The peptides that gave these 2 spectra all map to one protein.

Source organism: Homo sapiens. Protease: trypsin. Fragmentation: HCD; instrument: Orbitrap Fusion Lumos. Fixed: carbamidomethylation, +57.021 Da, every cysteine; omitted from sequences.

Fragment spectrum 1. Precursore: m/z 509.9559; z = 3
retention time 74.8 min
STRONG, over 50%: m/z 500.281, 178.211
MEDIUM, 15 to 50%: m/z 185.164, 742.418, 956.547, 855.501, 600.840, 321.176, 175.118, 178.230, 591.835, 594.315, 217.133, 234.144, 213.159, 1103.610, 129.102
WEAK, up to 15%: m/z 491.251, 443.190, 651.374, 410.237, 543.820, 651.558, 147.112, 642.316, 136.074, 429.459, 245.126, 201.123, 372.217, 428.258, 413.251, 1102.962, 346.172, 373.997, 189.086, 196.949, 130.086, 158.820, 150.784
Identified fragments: y1 at 175.118, y4 at 500.281, y5 at 742.418, y6 at 855.501, y6 2+ at 428.258, y7 at 956.547, y8 at 1103.610, y9 2+ at 600.840, b2 at 213.159, y9-H2O 2+ at 591.835, a2 at 185.164, int PF-CO at 217.133, int PF at 245.126, int PFT at 346.172
Proposed sequence: VLDPFTIK(gg)PLDR
ID confidence: high, 99%

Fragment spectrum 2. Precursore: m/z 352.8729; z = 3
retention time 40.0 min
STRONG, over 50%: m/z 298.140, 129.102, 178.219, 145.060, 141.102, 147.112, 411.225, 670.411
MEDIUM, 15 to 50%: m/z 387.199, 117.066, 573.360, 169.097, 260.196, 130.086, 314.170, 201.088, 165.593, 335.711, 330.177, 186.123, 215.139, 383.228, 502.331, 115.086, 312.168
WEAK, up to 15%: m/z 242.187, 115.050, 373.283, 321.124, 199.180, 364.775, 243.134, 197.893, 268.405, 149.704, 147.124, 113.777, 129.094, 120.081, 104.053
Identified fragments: y1 at 147.112, y2 at 260.196, y3 at 373.283, y4 at 502.331, y5 at 573.360, y6 at 670.411, y6 2+ at 335.711, b2 at 145.060, b3 at 387.199, y1-H2O at 129.102, y1-NH3 at 130.086, y2-H2O at 242.187, a2 at 117.066, int PAE at 298.140, int AEL at 314.170, int PAEL at 411.225
Proposed sequence: SGK(gg)PAELLK
ID confidence: high, 99%

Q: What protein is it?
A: Transketolase (TKT, P29401).

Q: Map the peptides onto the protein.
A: VLDPFTIKPLDR (531-542), SGKPAELLK (595-603).

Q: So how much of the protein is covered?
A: They account for 21 of the protein's 623 residues (3%).